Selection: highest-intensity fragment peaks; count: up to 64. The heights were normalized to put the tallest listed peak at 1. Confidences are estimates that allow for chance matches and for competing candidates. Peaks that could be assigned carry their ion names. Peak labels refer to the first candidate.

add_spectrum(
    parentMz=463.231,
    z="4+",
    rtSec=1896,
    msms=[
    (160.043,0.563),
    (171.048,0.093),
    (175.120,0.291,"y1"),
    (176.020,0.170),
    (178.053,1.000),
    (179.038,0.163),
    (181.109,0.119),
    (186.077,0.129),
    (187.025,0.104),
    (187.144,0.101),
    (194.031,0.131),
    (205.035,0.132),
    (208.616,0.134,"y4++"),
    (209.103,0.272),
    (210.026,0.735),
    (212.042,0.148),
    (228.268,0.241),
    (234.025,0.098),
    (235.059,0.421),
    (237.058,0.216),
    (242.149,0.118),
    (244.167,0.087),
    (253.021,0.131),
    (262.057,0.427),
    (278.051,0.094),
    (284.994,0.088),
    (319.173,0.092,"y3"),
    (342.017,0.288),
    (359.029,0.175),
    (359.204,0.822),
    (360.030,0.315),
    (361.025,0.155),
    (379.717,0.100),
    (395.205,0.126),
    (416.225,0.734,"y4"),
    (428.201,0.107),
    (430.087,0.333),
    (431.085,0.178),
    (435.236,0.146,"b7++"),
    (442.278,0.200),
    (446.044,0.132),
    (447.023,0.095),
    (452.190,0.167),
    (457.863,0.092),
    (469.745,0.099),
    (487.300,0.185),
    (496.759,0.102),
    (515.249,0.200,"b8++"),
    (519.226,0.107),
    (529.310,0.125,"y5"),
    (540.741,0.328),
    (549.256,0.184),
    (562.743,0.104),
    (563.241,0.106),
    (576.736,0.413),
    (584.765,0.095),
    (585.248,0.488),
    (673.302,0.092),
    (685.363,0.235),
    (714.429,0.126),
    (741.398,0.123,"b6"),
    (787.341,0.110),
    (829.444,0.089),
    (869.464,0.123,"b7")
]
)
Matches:
1) [Carbamidomethyl]-RKAEQAQC[Carbamidomethyl]YELPSGR | 0.25
2) RKAE[Carbamidomethyl]QAQC[Carbamidomethyl]YELPSGR | 0.05
3) something else | 0.70
Localization is not certain.
Precursor neutral mass: 1848.895 Da

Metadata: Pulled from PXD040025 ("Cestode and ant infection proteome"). The origin of the sample is Temnothorax nylanderi. Peptides were produced with trypsin as the protease. Spectra from Q Exactive HF, fragmentation method HCD.